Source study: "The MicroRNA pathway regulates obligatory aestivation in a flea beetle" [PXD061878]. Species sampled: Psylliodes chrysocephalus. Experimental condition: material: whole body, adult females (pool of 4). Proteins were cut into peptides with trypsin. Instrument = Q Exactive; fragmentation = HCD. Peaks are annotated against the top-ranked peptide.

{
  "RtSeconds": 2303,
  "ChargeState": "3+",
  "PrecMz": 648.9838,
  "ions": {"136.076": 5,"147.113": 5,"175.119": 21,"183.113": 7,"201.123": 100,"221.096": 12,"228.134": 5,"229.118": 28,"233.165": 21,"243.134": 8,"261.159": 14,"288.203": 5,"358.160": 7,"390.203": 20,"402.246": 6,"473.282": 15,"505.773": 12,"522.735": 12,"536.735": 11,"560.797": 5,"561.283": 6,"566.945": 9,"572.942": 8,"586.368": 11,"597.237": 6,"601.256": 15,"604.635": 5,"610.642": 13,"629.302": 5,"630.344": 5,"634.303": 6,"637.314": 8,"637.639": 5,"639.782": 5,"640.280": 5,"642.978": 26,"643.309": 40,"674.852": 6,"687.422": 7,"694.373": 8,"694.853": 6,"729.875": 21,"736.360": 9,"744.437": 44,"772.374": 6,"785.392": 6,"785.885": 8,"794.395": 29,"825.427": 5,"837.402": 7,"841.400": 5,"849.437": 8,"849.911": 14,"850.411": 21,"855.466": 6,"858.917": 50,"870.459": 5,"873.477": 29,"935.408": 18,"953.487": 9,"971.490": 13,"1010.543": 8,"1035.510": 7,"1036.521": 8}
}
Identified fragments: 175.12 (y1) | 288.20 (y2) | 402.25 (y3) | 473.28 (y4) | 586.37 (y5) | 687.42 (y6) | 744.44 (y7) | 873.48 (y8) | 1010.54 (y9) | 505.77 (y9²⁺) | 794.40 (y14²⁺) | 858.92 (y15²⁺) | 610.64 (y16³⁺) | 229.12 (b2) | 358.16 (b3) | 935.41 (b8) | 536.74 (b9²⁺) | 601.26 (b10²⁺) | 855.47 (y8-H2O) | 560.80 (y10-H2O²⁺) | 561.28 (y10-NH3²⁺) | 674.85 (y12-NH3²⁺) | 785.39 (y14-H2O²⁺) | 785.89 (y14-NH3²⁺) | 849.91 (y15-H2O²⁺) | 850.41 (y15-NH3²⁺) | 201.12 (a2) | 642.98 (precursor-H2O³⁺) | 643.31 (precursor-NH3³⁺) | 228.13 (internal NI) | 243.13 (internal LE)
Interpretation: DLEEANIQHEGTLANLR with a sodium ion in place of a proton (+21.982 Da); the site is not settled
How sure: probable
Source protein: Myosin heavy chain, muscle (PSYICH_LOCUS1747, A0A9P0CBR1) | Precursor neutral mass: 1943.930 Da